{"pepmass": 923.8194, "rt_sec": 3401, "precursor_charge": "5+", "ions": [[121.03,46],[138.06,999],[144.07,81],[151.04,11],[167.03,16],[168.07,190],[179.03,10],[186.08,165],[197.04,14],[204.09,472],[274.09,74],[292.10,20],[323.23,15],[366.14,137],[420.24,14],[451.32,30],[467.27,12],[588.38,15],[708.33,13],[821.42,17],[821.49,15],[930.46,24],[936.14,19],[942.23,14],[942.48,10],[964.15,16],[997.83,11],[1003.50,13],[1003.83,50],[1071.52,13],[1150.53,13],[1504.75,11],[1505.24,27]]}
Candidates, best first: not identified

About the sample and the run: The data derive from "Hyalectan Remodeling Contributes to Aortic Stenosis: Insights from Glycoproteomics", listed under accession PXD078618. Organism: Homo sapiens. The sample: material: aortic valve leaflet; extract: guanidine HCl extract, glycopeptide enriched (HILIC-Z); multiplexed groups: control valve, noncalcified and calcified regions of diseased valve, pooled reference. The peptides result from digestion with trypsin. How were the spectra acquired? On Orbitrap Ascend, using HCD.